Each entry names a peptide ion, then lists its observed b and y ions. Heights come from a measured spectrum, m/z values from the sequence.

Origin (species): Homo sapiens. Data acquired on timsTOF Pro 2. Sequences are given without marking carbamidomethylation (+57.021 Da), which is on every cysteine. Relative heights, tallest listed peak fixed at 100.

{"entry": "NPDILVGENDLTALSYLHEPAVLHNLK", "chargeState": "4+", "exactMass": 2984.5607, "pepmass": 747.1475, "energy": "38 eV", "peakList": {"312.695": [39.9, "y5 2+"],"327.130": [23.7, "b3"],"374.240": [37.1, "y3"],"440.214": [60.5, "b4"],"446.274": [26.8, "y8 2+"],"510.795": [34.7, "y9 2+"],"511.299": [45.4, "y4"],"553.298": [94.8, "b5"],"579.325": [45.7, "y10 2+"],"624.383": [37.5, "y5"],"635.867": [27.8, "y11 2+"],"652.366": [71.1, "b6"],"709.388": [37.1, "b7"],"717.399": [63.2, "y12 2+"],"723.451": [30.6, "y6"],"760.915": [28.2, "y13 2+"],"794.488": [20.3, "y7"],"817.457": [34.4, "y14 2+"],"838.430": [46.7, "b8"],"852.975": [100.0, "y15 2+"],"891.541": [36.8, "y8"],"903.499": [70.5, "y16 2+"],"952.473": [21.7, "b9"],"960.041": [38.5, "y17 2+"],"983.499": [21.7, "b18 2+"],"1017.555": [39.2, "y18 2+"],"1020.584": [30.9, "y9"],"1067.500": [3.1, "b10"],"1074.576": [29.9, "y19 2+"],"1157.643": [29.6, "y10"],"1167.608": [19.2, "y21 2+"],"1180.584": [18.2, "b11"],"1181.600": [24.7, "b22 2+"]}}

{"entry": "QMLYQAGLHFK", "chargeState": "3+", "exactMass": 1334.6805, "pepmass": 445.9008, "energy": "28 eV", "peakList": {"431.240": [100.0, "y3"],"536.254": [42.7, "b4"],"544.324": [48.5, "y4"],"601.346": [45.1, "y5"],"672.383": [76.0, "y6"],"800.441": [43.6, "y7"],"1076.589": [4.4, "y9"],"1207.629": [4.9, "y10"]}}

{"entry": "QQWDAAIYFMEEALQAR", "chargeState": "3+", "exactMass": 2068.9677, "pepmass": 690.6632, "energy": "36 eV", "peakList": {"374.215": [23.2, "y3"],"474.234": [32.8, "y8 2+"],"487.299": [21.1, "y4"],"558.231": [26.6, "b4"],"558.336": [29.7, "y5"],"629.268": [16.4, "b5"],"687.378": [81.7, "y6"],"700.305": [100.0, "b6"],"813.389": [21.1, "b7"],"814.393": [39.9, "y14 2+"],"816.421": [39.0, "y7"],"947.461": [43.7, "y8"],"976.452": [25.1, "b8"],"1094.530": [17.3, "y9"],"1123.521": [14.9, "b9"],"1257.593": [10.8, "y10"]}}

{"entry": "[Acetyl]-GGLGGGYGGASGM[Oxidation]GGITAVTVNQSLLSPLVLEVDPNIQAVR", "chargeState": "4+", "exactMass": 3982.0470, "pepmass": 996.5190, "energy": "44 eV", "peakList": {"274.187": [14.2, "y2"],"345.224": [19.4, "y3"],"399.235": [19.1, "y7 2+"],"456.749": [13.6, "y8 2+"],"473.283": [20.4, "y4"],"506.283": [21.6, "y9 2+"],"586.367": [18.6, "y5"],"604.273": [11.6, "b7"],"627.346": [25.9, "y11 2+"],"676.880": [14.9, "y12 2+"],"700.410": [14.2, "y6"],"781.949": [19.2, "y14 2+"],"789.353": [13.6, "b10"],"797.463": [100.0, "y7"],"876.385": [6.5, "b11"],"882.007": [14.2, "y16 2+"],"912.490": [23.1, "y8"],"1011.558": [22.5, "y9"],"1137.463": [7.9, "b14"],"1140.601": [16.0, "y10"],"1152.650": [1.5, "y21 2+"],"1194.484": [18.4, "b15"],"1253.685": [12.9, "y11"],"1352.753": [8.2, "y12"],"1649.922": [9.9, "y15"]}}

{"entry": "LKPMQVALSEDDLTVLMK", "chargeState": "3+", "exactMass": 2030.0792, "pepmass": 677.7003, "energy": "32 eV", "peakList": {"242.186": [66.0, "b2"],"278.153": [13.0, "y2"],"384.725": [50.8, "b7 2+"],"391.237": [67.0, "y3"],"410.236": [38.9, "y7 2+"],"441.267": [55.1, "b8 2+"],"467.749": [100.0, "y8 2+"],"490.306": [34.1, "y4"],"532.271": [35.7, "y9 2+"],"549.305": [58.4, "b10 2+"],"575.787": [37.3, "y10 2+"],"591.353": [65.4, "y5"],"598.338": [45.4, "b5"],"632.329": [35.7, "y11 2+"],"664.332": [38.4, "b12 2+"],"667.847": [56.2, "y12 2+"],"697.407": [54.1, "b6"],"704.438": [33.0, "y6"],"768.444": [82.7, "b7"],"819.464": [13.5, "y7"],"846.931": [44.3, "y15 2+"],"881.528": [53.5, "b8"],"895.457": [40.0, "y16 2+"],"934.491": [44.3, "y8"],"959.505": [39.5, "y17 2+"],"968.560": [39.5, "b9"],"1063.534": [35.1, "y9"],"1150.566": [56.7, "y10"],"1263.650": [24.3, "y11"],"1334.687": [12.4, "y12"]}}

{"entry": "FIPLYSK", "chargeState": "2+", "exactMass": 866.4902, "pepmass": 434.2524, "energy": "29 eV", "peakList": {"234.145": [17.3, "y2"],"397.208": [28.1, "y3"],"510.292": [26.8, "y4"],"607.345": [100.0, "y5"],"720.429": [14.1, "y6"]}}

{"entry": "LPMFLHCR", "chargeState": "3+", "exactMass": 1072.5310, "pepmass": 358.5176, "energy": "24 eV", "peakList": {"335.150": [50.7, "y2"],"366.684": [70.8, "y5 2+"],"432.204": [44.9, "y6 2+"],"472.209": [52.7, "y3"],"585.293": [38.0, "y4"],"732.361": [100.0, "y5"],"863.401": [37.5, "y6"]}}

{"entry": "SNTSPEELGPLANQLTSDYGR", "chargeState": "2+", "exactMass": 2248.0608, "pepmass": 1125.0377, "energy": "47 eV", "peakList": {"390.162": [49.7, "b4"],"395.204": [39.5, "y3"],"597.263": [51.6, "y5"],"698.310": [23.6, "y6"],"745.300": [41.4, "b7"],"811.394": [6.4, "y7"],"858.384": [72.0, "b8"],"915.405": [87.3, "b9"],"1012.458": [77.1, "b10"],"1053.496": [42.7, "y9"],"1124.533": [22.9, "y10"],"1125.542": [100.0, "b11"],"1196.579": [32.5, "b12"],"1391.691": [24.2, "y13"],"1504.775": [28.7, "y14"]}}

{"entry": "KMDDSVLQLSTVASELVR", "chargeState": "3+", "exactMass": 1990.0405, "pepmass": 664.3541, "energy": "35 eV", "peakList": {"375.170": [22.7, "b3"],"387.271": [17.9, "y3"],"459.223": [24.6, "b8 2+"],"515.766": [17.2, "b9 2+"],"516.314": [11.8, "y4"],"577.229": [10.5, "b5"],"603.346": [93.9, "y5"],"658.383": [21.4, "y12 2+"],"674.383": [100.0, "y6"],"676.297": [56.2, "b6"],"773.452": [44.7, "y7"],"789.381": [42.9, "b7"],"866.460": [7.2, "y16 2+"],"874.499": [54.2, "y8"],"917.440": [22.7, "b8"],"961.531": [54.1, "y9"],"1030.524": [18.5, "b9"],"1074.615": [25.5, "y10"],"1117.556": [11.3, "b10"],"1218.604": [10.9, "b11"],"1317.672": [8.9, "b12"]}}

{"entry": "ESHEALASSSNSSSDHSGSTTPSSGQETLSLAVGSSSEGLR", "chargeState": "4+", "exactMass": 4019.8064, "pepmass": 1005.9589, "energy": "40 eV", "peakList": {"648.331": [34.1, "y6"],"735.363": [55.6, "y7"],"792.385": [100.0, "y8"],"891.453": [74.6, "y9"],"932.966": [7.1, "y19 2+"],"962.490": [50.0, "y10"],"1162.606": [57.1, "y12"]}}

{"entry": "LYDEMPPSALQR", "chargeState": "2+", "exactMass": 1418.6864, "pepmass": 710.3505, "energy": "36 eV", "peakList": {"416.262": [75.3, "y3"],"521.224": [100.0, "b4"],"652.265": [86.0, "b5"],"768.436": [66.7, "y7"],"1028.519": [98.9, "y9"],"1143.546": [69.9, "y10"]}}

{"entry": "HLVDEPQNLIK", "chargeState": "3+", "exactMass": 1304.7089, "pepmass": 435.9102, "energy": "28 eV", "peakList": {"251.150": [30.1, "b2"],"260.197": [58.4, "y2"],"350.219": [71.7, "b3"],"356.721": [42.2, "y6 2+"],"373.281": [54.9, "y3"],"465.246": [100.0, "b4"],"487.324": [87.3, "y4"],"594.288": [42.8, "b5"],"615.382": [35.8, "y5"],"712.435": [46.8, "y6"],"819.400": [41.6, "b7"],"933.442": [33.0, "b8"]}}

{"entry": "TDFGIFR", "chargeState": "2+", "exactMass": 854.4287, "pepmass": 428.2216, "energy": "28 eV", "peakList": {"217.082": [11.8, "b2"],"322.187": [19.1, "y2"],"364.150": [18.6, "b3"],"435.271": [25.4, "y3"],"492.293": [74.8, "y4"],"639.361": [100.0, "y5"],"754.388": [38.3, "y6"]}}

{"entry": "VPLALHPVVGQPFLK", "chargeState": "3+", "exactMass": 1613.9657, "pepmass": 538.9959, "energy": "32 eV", "peakList": {"310.213": [49.8, "b3"],"364.726": [80.7, "b7 2+"],"381.250": [38.6, "b4"],"407.265": [52.2, "y3"],"414.261": [25.6, "b8 2+"],"463.795": [57.0, "b9 2+"],"492.797": [61.8, "y9 2+"],"504.318": [33.3, "y4"],"556.335": [72.5, "b11 2+"],"561.327": [100.0, "y10 2+"],"631.393": [30.9, "b6"],"632.377": [42.0, "y5"],"653.388": [47.3, "y12 2+"],"689.398": [58.4, "y6"],"709.930": [51.7, "y13 2+"],"728.445": [80.2, "b7"],"758.456": [99.0, "y14 2+"],"788.466": [33.8, "y7"],"827.514": [42.0, "b8"],"887.535": [40.1, "y8"],"983.604": [21.3, "b10"],"984.588": [87.0, "y9"],"1111.662": [15.0, "b11"],"1121.647": [18.4, "y10"],"1234.731": [33.8, "y11"]}}